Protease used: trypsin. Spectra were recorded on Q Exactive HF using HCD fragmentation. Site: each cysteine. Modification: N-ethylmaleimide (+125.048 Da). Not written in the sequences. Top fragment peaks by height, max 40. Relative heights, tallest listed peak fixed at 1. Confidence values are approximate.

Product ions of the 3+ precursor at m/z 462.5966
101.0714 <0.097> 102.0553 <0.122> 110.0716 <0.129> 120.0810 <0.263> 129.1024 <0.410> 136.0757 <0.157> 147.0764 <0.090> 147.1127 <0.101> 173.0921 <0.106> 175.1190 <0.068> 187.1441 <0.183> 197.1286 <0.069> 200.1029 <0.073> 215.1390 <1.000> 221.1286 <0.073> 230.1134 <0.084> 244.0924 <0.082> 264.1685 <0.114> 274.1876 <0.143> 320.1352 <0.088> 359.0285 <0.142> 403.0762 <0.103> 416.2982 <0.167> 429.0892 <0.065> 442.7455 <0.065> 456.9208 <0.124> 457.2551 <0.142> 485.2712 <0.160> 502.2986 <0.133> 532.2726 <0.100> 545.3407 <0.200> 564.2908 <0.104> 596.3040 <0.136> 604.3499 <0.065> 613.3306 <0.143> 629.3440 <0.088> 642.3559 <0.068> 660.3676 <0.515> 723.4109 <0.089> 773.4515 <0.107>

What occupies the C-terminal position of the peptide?
Lysine (K)

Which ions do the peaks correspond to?
101.0714,imm(Q)
102.0553,imm(E)
129.1024,y1-H2O
147.1127,y1
264.1685,y4-H2O 2+
416.2982,y3
442.7455,y7-NH3 2+
456.9208,precursor-NH3 3+
457.2551,precursor-NH3 3+ 13C
485.2712,b4
545.3407,y4
564.2908,y9-NH3 2+
596.3040,b5-NH3
613.3306,b5
629.3440,y10 2+
642.3559,y5-H2O
660.3676,y5
773.4515,y6

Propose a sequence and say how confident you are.
KLQDQLDELRK
Chance of being right: 99%

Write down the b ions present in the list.
b4 and b5.